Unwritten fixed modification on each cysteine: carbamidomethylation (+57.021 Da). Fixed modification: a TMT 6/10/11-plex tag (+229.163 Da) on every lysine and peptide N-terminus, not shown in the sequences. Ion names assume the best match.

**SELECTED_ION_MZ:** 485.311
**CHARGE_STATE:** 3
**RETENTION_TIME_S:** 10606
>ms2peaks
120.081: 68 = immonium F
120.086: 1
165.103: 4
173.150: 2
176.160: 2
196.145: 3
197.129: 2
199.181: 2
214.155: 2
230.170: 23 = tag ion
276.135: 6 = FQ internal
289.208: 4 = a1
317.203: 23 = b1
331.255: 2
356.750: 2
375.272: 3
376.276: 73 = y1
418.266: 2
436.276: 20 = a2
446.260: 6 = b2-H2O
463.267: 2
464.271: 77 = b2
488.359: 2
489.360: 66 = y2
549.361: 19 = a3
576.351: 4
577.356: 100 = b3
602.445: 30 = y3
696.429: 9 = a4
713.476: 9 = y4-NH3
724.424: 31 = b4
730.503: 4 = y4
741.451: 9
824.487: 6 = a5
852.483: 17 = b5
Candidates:
1. SFLFQLLK: secure
Mods: only the fixed ones
Chemical formula: C66[13C]8H118N12[15N]2O15
Intensity explained: 93%
Cleavages seen: 7 of 7
Protein: Cyclin-dependent kinase 5 (CDK5, Q00535)
Protein positions: 105-112
Species: Homo sapiens
Order not fixed by the main ion series: none

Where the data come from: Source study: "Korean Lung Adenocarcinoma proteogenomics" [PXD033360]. Organism: Homo sapiens. Experimental condition: material: lung tissue; clinical group: never-smoker lung adenocarcinoma without EGFR or ALK alteration; extract: tryptic peptides, high-pH reversed-phase fraction, global proteome; fraction: 18. Protease: trypsin. The instrument in this experiment was Q Exactive; ions were fragmented by HCD.